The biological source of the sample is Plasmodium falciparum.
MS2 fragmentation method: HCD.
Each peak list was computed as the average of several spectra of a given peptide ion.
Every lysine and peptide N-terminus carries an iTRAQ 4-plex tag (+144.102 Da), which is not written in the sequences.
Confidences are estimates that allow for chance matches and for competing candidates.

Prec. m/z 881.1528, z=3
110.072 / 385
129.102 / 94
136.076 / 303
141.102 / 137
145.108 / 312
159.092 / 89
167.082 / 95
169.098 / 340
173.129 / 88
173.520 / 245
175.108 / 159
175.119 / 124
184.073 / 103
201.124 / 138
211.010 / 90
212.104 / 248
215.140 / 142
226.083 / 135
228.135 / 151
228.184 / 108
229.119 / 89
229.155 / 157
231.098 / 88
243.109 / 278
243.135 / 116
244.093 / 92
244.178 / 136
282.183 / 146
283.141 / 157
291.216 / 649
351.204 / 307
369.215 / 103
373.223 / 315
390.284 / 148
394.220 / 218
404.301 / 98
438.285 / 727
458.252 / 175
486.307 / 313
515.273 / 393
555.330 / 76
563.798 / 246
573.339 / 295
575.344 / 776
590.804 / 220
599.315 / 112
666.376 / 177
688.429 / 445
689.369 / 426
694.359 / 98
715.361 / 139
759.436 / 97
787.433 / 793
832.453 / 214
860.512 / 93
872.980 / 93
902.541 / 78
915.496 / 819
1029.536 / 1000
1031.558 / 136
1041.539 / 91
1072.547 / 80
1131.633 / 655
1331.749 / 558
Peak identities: imm(H) at 110.072 | internal PA-CO at 141.102 | whole tag at 145.108 | internal PA at 169.098 | internal LS-CO at 173.129 | internal LS at 201.124 | internal NP at 212.104 | internal IT at 215.140 | internal EN-H2O at 226.083 | internal VQ at 228.135 | internal TE at 231.098 | internal QN at 243.109 | internal EL at 243.135 | internal EN at 244.093 | b1 at 244.178 | internal PAI at 282.183 | internal NPA at 283.141 | y1 at 291.216 | internal PAIS at 369.215 | b2 at 373.223 | y2 at 438.285 | b3 at 486.307 | b4-H2O at 555.330 | b4 at 573.339 | y3 at 575.344 | y10²⁺ at 666.376 | y4 at 688.429 | a6 at 759.436 | b6 at 787.433 | b7 at 915.496 | b8 at 1029.536 | y8 at 1131.633 | y10 at 1331.749
Leading candidate: VELSDVQNPAISITENVLHFK [0.99]
Mods: only the fixed ones | Intensity explained: 68%